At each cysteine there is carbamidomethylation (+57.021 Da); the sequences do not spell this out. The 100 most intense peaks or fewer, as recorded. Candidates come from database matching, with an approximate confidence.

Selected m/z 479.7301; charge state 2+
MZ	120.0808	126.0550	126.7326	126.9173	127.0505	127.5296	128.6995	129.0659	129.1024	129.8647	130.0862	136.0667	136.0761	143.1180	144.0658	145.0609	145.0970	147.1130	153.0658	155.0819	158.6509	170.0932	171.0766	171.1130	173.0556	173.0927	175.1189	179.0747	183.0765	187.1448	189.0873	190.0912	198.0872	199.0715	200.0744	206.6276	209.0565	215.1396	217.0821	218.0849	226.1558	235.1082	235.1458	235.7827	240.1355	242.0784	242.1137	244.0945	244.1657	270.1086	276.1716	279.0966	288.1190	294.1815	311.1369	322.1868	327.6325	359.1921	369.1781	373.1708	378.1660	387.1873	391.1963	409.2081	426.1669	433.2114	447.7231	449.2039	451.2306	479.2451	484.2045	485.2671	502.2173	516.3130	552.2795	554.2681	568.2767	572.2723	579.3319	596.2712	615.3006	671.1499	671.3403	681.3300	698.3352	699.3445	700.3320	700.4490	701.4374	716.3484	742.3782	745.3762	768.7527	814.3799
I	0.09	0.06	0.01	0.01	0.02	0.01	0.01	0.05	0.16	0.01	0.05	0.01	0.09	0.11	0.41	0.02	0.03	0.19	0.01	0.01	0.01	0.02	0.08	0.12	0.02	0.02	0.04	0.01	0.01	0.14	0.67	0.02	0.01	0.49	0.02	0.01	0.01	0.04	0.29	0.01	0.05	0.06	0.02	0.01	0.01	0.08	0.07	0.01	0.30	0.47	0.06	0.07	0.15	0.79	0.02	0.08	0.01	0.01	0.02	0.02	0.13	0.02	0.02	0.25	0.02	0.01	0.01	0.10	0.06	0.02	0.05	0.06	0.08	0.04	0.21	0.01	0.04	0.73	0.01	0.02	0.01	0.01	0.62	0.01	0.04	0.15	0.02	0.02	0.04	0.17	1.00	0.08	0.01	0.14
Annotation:
147.11,y1
294.18,y2
409.21,y3
572.27,y4
671.34,y5
742.38,y6
217.08,b2
288.12,b3
387.19,b4
129.10,y1-H2O
130.09,y1-NH3
276.17,y2-H2O
391.20,y3-H2O
199.07,b2-H2O
270.11,b3-H2O
369.18,b4-H2O
189.09,a2
359.19,a4
143.12,AV-CO internal
145.10,TA-CO internal
155.08,TA-H2O internal
171.11,AV internal
173.09,TA internal
279.10,YD internal
378.17,VYD internal
426.17,YDF internal
449.20,AVYD internal
120.08,immonium F
136.08,immonium Y
190.09,a2 M+1
200.07,b2-H2O M+1
218.08,b2 M+1
First choice: DTAVYDFK
How sure: 99%
Elemental formula: C44H63N9O15
Backbone bonds with an ion: 6 of 7
Taxon: Trichoplusia ni
Measured neutral mass: 957.446 Da

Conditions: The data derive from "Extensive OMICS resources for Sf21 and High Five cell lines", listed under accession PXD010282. The study's record names Spodoptera frugiperda and Trichoplusia ni. Sample conditions: strain: High Five; material: cells; extract: tryptic peptides, high pH reversed-phase prefractionated; method: MaxQuant Andromeda peak list, HCD FTMS. Proteins were cut into peptides with trypsin. Peaks come from MaxQuant's processed lists, in which most multiply charged fragments are given as 1+.